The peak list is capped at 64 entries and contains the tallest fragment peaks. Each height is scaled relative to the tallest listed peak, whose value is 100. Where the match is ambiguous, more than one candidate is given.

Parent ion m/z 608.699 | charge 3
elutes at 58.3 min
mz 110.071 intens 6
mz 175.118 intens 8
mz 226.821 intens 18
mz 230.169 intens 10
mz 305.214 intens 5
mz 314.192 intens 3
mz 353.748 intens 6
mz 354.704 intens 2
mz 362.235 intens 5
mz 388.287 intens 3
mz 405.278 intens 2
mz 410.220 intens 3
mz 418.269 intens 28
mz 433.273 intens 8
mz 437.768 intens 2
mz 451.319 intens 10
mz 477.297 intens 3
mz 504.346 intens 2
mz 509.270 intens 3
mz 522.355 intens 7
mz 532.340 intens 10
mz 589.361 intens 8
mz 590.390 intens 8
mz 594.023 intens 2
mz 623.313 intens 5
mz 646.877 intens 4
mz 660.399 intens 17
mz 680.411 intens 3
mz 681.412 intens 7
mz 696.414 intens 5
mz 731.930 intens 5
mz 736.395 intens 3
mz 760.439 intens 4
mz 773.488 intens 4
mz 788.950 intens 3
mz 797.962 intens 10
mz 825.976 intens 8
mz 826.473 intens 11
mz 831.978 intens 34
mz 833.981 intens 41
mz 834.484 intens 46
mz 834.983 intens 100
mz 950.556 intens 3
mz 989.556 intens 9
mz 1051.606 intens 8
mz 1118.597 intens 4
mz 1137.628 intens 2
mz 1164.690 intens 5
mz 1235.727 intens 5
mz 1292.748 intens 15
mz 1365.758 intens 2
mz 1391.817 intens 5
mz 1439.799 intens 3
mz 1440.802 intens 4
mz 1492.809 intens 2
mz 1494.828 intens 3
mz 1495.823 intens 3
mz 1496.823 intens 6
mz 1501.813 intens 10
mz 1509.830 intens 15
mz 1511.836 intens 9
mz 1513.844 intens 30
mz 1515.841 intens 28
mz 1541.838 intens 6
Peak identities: y1 at 175.118, y3++ at 353.748, y4++ at 418.269, y5 at 950.556, y6 at 1051.606, y7 at 1164.690, y8 at 1235.727, y9 at 1292.748, y9++ at 646.877, y10 at 1391.817, y10++ at 696.414, y11++ at 731.930, b1 at 362.235, b2 at 433.273, b3 at 532.340, b4 at 589.361, b5 at 660.399, b6 at 773.488, b8 at 989.556, b9 at 1118.597, y2-NH3 at 590.390, a2 at 405.278, a3 at 504.346, whole tag at 305.214
Proposed peptides:
* (tmtpro)-GAVGALTDEVK(tmtpro)R (prob. 0.99)
Modifications: a TMTpro tag on the N-terminus and a TMTpro tag on K11 | Explained intensity: 28% | Backbone bonds with an ion: 10 of 11 | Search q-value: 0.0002

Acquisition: Proteins were digested with trypsin. Run on Orbitrap Fusion Lumos.